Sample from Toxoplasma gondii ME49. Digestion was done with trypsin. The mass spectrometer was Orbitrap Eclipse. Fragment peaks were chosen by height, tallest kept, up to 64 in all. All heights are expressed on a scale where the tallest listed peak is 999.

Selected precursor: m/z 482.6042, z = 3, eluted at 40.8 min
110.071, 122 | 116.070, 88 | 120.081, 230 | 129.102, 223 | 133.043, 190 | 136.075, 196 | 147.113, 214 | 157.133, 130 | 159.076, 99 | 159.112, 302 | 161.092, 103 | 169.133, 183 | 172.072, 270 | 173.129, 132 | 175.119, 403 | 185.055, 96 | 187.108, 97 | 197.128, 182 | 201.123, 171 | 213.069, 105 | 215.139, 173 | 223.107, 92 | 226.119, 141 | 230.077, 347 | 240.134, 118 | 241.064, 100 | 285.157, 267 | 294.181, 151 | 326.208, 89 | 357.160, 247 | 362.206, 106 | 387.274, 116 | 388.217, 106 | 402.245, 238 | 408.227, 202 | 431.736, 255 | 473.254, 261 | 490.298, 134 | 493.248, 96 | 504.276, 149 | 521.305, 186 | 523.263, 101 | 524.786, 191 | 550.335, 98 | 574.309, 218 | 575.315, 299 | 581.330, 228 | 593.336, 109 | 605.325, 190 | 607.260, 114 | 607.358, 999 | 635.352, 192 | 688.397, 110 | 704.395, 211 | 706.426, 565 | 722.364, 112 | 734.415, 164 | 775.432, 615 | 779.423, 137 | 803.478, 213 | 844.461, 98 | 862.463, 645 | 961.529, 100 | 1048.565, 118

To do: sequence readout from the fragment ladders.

At charge 3+, a precursor m/z of 482.6042 gives a neutral mass of 1444.791 Da.

The y-ion series, read from the C-terminus, with a start of 19.018 (water plus a proton):
y1 147.113: +128.095 = K
y 362.206: +215.093 = a gap that could be N + T, or Q + S
y 490.298: +128.092 = K
y 605.325: +115.027 = D
y 704.395: +99.070 = V
y 775.432: +71.037 = A
y 862.463: +87.031 = S
y 961.529: +99.066 = V
y 1048.565: +87.036 = S
Delta (MH+ - last y): 397.23 = an unresolved gap

b series (read from the N-terminus; start 1.007, a proton):
b2 172.072: +171.065 = a gap that could be G + N
b3 285.157: +113.085 = L/I

From b 285.157, y 1048.565 and the neutral mass: 113.08 = L/I

From these steps alone: [gap 171.065]LLSVSAVDK[gap 215.093]K. Mass does not tell L from I, so L stands for either.

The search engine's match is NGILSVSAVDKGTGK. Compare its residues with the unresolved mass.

171.065 = NG (calculated 171.064)
215.093 = GTG (calculated 215.091)
Calculated mass 1444.789 Da; observed 1444.791 Da.

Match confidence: very high
Peaks accounted for: 862.463 y(9)+ | 775.432 y(8)+ | 172.072 b(2)+ | 285.157 b(3)+ | 431.736 y(9)++ | 581.330 y(12)++ | 129.102 y(1)-H2O+ | 147.113 y(1)+ | 704.395 y(7)+ | 524.786 y(11)++ | 605.325 y(6)+ | 490.298 y(5)+ | 1048.565 y(11)+ | 362.206 y(4)+ | 388.217 y(8)++ | 961.529 y(10)+ | 844.461 y(9)-H2O+ | 187.108 y(2)-NH3+